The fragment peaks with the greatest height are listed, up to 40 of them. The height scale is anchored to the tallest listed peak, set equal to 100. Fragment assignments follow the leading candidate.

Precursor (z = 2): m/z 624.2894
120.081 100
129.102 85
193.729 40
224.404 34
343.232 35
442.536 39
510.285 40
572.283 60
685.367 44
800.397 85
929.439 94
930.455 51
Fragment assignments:
120.081,immonium F
572.283,y4
685.367,y5
800.397,y6
929.439,y7
First choice: NGFEDIYYAR 90%
Modifications: none; Precursor error: +1.9 ppm; Bond coverage: 4 of 9; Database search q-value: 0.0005; Protein match: Anaerobic sulfite reductase subunit A (CPZ25_002115, A0A4P9C6E3); Residues: 113-122; Protein's organism: Eubacterium maltosivorans; Measured neutral mass: 1246.564 Da

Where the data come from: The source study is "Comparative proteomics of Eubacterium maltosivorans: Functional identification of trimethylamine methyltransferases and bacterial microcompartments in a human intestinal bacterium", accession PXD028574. Derived from Eubacterium maltosivorans. Sample details: material: cells; medium: basal medium with 2.5 g/L peptone and 2.5 g/L yeast extract; treatment: carnitine; dose: 20 mM; time: late exponential phase. Cleavage enzyme: trypsin. MS/MS on Orbitrap Exploris 480, fragmentation by HCD.